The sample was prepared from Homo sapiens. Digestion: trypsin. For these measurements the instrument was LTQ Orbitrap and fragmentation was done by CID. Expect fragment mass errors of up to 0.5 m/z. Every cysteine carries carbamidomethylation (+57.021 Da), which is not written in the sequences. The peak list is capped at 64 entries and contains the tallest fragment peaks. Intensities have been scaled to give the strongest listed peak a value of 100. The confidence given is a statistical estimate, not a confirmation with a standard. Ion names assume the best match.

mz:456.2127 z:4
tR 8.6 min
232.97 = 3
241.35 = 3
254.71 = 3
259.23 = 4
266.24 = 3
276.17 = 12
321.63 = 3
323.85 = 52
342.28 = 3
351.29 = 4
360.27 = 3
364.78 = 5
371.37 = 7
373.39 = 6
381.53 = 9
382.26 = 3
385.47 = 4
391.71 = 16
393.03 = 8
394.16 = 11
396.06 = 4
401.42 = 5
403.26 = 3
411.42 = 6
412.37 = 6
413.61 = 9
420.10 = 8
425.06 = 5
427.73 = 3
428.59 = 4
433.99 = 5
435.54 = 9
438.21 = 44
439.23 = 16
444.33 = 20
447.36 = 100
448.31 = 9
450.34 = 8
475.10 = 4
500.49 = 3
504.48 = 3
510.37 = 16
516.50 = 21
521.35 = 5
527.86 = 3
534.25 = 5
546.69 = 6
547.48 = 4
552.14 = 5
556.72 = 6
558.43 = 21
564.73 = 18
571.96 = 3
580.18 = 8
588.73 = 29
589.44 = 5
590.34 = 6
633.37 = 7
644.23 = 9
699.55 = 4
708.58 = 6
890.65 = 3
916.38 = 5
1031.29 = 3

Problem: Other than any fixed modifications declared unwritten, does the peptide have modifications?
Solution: No modifications to list.

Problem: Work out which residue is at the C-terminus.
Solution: K, lysine.

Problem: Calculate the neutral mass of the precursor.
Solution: 1820.822 Da [(m/z − 1.00728) × 4].

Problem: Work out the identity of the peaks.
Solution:
m/z 276.17: y2
m/z 323.85: y5++
m/z 381.53: y6++
m/z 516.50: b14+++
m/z 580.18: b11-NH3++ or b11-H2O++
m/z 588.73: b11++
m/z 633.37: y11++
m/z 644.23: b6

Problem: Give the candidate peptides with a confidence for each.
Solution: MEKPASTNSDDVRDEK
Conf.: 99%
Lower-ranked matches: -

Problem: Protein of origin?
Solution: Glucose-6-phosphate 1-dehydrogenase (G6PD, P11413), residues 273 to 288.

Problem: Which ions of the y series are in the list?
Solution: y2, y5, y6 and y11.